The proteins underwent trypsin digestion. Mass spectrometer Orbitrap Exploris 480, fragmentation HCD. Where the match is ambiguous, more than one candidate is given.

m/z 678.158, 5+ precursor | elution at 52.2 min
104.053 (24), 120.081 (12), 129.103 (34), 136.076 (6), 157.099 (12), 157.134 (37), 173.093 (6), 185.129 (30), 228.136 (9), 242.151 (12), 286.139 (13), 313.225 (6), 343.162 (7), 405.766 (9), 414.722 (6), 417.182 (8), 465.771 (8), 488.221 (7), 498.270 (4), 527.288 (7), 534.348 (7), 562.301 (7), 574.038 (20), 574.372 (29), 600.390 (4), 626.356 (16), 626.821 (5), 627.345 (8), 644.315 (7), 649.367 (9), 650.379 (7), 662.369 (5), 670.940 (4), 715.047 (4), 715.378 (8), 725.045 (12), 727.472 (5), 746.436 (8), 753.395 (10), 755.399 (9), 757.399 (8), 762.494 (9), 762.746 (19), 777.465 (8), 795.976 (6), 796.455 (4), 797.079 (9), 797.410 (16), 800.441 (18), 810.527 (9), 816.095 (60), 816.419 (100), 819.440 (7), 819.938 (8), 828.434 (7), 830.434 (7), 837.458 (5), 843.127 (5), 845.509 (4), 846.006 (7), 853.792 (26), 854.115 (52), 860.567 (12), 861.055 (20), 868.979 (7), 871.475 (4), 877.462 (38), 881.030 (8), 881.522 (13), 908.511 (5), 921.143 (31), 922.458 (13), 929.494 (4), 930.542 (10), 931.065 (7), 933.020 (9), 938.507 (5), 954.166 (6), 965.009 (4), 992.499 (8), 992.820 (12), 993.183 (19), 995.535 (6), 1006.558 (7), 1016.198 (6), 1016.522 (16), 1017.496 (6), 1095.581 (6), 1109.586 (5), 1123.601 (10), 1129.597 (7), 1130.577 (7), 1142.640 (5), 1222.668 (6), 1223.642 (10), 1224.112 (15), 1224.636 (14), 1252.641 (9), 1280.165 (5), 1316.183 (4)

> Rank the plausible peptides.
IAGVADVMALGMDMFKVKSAVEGASMKDLVFR 99%

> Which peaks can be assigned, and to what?
104.053	imm(M)
120.081	imm(F)
157.134	a2
185.129	b2
228.136	AGV internal
242.151	b3
286.139	VAD internal
343.162	GVAD internal
417.182	ADVM internal
498.270	y8 2+
527.288	b6
534.348	y4
562.301	y10 2+
626.356	b7
626.821	y11 2+
649.367	y5
715.047	y19 3+
715.378	y19 3+ isotope
753.395	y20 3+
755.399	y14 2+
757.399	b8
777.465	y6
797.079	y21 3+
797.410	y21 3+ isotope
800.441	a9
816.095	y22 3+
819.440	y15 2+
819.938	y15 2+ isotope
828.434	b9
853.792	y23 3+
868.979	y16 2+
877.462	y24 3+
908.511	y7
921.143	y25 3+
933.020	y17 2+
954.166	y26 3+
992.499	y27 3+
995.535	y8
1006.558	y18 2+
1016.198	y28 3+
1123.601	y10
1129.597	b12
1223.642	y22 2+
1252.641	y11
1280.165	y23 2+

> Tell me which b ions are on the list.
b2, b3, b6, b7, b8, b9 and b12.

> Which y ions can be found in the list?
y4, y5, y6, y7, y8, y10, y11, y14, y15, y16, y17, y18, y19, y20, y21, y22, y23, y24, y25, y26, y27 and y28.

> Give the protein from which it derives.
inorganic diphosphatase (ppaC, Q72BJ9, Nitratidesulfovibrio vulgaris), residues 169 to 200.

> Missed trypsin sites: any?
3 missed: after K16, K18 and K27.